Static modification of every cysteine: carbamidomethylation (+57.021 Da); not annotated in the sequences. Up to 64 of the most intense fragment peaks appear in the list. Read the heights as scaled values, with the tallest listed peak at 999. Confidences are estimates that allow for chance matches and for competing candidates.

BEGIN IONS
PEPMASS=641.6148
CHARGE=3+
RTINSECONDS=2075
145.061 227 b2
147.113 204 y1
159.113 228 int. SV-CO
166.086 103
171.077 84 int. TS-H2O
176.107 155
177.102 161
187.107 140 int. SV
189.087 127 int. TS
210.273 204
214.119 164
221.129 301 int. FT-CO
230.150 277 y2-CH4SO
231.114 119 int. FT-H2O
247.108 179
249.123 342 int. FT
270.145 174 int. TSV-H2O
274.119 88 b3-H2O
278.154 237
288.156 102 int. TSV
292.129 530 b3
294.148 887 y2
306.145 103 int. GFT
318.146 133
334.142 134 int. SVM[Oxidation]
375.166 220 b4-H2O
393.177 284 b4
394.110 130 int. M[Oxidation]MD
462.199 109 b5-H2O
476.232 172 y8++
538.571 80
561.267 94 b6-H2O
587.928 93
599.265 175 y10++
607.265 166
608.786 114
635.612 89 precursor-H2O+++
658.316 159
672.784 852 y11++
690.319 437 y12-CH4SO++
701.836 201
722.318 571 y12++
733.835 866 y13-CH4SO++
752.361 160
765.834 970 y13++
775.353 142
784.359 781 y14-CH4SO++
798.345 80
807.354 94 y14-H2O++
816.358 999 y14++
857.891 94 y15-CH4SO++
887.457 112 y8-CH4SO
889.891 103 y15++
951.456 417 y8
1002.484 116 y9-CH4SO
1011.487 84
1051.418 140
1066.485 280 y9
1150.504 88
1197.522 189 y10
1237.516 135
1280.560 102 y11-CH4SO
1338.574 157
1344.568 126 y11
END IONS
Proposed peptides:
1) SGFTSVM[Oxidation]MDGSLREDM[Oxidation]K (confidence 95%)
2) SGFTSVMM[Oxidation]DGSLREDM[Oxidation]K (confidence 5%)
Formula: C77H127N21O30S3; Precursor mass error: +0.3 ppm; Matched intensity: 80%; Measured neutral mass: 1921.823 Da; Order not shown by the fragments: S1-G2, G10-D15

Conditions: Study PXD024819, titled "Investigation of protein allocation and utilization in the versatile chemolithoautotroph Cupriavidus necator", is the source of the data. Origin (species): Cupriavidus necator H16. Sample details: strain: H16 (DSM 428); genome: GCA_000009285.2; material: whole cells; setting: chemostat steady state; medium: minimal medium, ammonium limitation (fructose carbon source); dilution rate: 0.25 per hour. Protein cleavage by trypsin. Spectra were acquired by HCD fragmentation; the instrument was Q Exactive HF.